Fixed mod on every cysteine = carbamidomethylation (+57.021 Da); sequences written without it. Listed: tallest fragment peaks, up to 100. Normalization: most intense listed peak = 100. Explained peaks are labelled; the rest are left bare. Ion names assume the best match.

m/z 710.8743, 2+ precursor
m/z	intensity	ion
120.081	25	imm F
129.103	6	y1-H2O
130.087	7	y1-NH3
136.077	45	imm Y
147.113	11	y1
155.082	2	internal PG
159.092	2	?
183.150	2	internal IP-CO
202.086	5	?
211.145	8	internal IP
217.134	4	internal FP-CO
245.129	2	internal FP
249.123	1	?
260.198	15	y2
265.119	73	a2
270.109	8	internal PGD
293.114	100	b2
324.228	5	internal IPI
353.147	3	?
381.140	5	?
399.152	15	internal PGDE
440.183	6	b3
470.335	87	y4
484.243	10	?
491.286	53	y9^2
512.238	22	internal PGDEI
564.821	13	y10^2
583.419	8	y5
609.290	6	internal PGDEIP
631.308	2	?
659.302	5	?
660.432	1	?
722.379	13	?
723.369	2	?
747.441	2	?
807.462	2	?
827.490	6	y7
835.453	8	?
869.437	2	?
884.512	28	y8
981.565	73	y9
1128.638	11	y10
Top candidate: YEFPGDEIPIIK (prob. 99%)
Chemical formula: C68H101N13O20; Mass error: +3.8 ppm; From protein: Elongation factor Tu (tuf1, Q2YM08); Location: 156-167

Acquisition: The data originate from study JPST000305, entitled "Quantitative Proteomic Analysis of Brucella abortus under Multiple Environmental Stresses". Material from Brucella abortus was analysed. Sample conditions: strain: 104-M; material: cells. Peptides were generated by digestion with trypsin. Instrument for these spectra: Q Exactive.